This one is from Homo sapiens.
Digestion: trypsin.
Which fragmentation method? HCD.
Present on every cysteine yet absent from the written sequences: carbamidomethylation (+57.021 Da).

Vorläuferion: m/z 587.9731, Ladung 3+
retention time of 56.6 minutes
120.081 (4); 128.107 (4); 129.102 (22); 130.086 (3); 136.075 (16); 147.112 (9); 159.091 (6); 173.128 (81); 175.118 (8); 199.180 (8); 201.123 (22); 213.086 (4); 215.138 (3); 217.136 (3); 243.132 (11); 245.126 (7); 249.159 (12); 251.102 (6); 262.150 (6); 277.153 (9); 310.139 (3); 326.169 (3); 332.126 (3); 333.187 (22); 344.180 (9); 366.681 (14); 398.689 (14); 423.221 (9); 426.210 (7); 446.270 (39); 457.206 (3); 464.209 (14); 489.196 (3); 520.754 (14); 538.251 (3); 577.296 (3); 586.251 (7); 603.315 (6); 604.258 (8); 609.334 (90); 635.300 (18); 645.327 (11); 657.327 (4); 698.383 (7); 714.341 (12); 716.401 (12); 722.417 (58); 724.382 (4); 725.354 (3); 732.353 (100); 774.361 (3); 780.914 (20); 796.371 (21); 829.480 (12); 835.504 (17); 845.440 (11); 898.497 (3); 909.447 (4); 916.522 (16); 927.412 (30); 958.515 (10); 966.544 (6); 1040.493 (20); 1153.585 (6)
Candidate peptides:
#1 KHQAMEAMLLYLASR [99%]
PTMs: none | Formula: C77H128N22O21S2 | Calculated monoisotopic mass: 1760.9066 Da | Error: -5.2 ppm | Intensity explained: 45% | Bonds covered: 8 of 14 | Species: Homo sapiens | Neutral mass: 1760.897 Da | Stretches of unproven order: K1-A7
Annotated peaks: 136.075 [imm. Y]; 175.118 [y1]; 245.126 [y2-NH3]; 249.159 [internal-LY-CO]; 262.150 [y2]; 277.153 [internal-LY]; 332.126 [internal-AME]; 333.187 [y3]; 398.689 [b7^2]; 446.270 [y4]; 464.209 [b8^2]; 520.754 [b9^2]; 577.296 [b10^2]; 609.334 [y5]; 722.417 [y6]; 796.371 [b7]; 835.504 [y7]; 927.412 [b8]; 966.544 [y8]; 1040.493 [b9]; 1153.585 [b10]